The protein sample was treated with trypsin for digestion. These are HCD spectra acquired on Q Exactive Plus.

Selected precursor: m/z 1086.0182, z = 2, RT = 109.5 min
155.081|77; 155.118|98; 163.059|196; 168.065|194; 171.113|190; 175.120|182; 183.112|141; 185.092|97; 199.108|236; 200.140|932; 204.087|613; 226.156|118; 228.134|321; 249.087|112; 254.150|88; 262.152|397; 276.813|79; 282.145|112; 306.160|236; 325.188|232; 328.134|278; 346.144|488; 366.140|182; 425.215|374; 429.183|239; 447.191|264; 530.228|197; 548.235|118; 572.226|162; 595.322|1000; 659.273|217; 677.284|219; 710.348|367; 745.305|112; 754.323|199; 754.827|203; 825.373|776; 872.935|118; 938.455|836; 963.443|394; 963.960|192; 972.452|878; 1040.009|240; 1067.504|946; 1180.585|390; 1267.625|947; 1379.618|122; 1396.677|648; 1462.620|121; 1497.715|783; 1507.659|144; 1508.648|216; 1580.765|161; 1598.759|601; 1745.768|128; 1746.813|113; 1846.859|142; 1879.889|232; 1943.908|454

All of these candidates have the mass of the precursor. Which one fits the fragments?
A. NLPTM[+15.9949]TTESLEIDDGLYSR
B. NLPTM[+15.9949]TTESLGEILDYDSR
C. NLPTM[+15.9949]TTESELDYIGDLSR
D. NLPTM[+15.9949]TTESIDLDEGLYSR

A
The matched b and y ions number 19 for A, 14 for B, 14 for C and 17 for D.

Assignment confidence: 99%
Peaks accounted for:
175.120	y1
262.152	y2
425.215	y3
595.322	y5
710.348	y6
825.373	y7
938.455	y8
1067.504	y9
1180.585	y10
1267.625	y11
1396.677	y12
1497.715	y13
1598.759	y14
1846.859	y16
1943.908	y17
972.452	y17 2+
228.134	b2
325.188	b3
1746.813	b16
1580.765	y14-H2O
1879.889	y17-CH4SO
963.443	y17-H2O 2+
200.140	a2
171.113	int(GL)
199.108	int(PT)
328.134	int(PTM[+15.9949]-H2O)
346.144	int(PTM[+15.9949])
447.191	int(PTM[+15.9949]T)
677.284	int(PTM[+15.9949]TTE)